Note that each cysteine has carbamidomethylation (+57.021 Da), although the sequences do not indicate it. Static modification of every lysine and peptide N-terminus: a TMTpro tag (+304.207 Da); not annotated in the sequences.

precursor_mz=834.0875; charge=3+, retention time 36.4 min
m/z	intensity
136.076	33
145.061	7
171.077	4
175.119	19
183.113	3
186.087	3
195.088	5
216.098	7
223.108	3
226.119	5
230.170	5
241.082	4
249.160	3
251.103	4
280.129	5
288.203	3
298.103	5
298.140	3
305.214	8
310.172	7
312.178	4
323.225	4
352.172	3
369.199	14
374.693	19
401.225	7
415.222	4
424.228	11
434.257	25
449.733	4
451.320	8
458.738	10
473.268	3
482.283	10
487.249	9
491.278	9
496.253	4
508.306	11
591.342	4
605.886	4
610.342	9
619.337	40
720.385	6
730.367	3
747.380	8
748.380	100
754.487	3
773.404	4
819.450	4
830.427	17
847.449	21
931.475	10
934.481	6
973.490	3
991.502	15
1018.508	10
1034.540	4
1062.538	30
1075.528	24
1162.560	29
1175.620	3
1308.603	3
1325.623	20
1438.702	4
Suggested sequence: EGQEVSGALYSGSTGYQIGHR
ID confidence: 99%
PTMs: only the fixed ones
Mass error: +3.7 ppm
Matched intensity: 77%
Cleavages seen: 20 of 20
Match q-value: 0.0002
Order not shown by the fragments: none
Ions assigned: b4 = 748.380, b3 = 619.337, imm Y = 136.076, b8 = 1062.538, y11 = 1162.560, b1 = 434.257, y10 = 1075.528, b5 = 847.449, y12 = 1325.623, y1 = 175.119, y7 = 830.427, b7 = 991.502, y3 = 369.199, y8 = 931.475, y4 = 482.283, y9 = 1018.508, b2 = 491.278, y5 = 610.342, whole tag = 305.214, internal SG = 145.061, internal SGA = 216.098, a4 = 720.385, b6 = 934.481, internal GH = 195.088, y6 = 773.404, a8 = 1034.540, y2 = 312.178, y13 = 1438.702, a5 = 819.450, a3 = 591.342, internal YS = 251.103, b7-H2O = 973.490, b4-H2O = 730.367, internal YS-CO = 223.108, y12-NH3 = 1308.603, b2-H2O = 473.268, internal GQ = 186.087, b9 = 1175.620, y3-NH3 = 352.172

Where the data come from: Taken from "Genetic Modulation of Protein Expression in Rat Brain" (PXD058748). Taxonomy: Rattus norvegicus. Sample conditions: material: whole brain. For digestion, trypsin was used. Fragmentation was carried out by HCD, with Orbitrap Fusion as the instrument.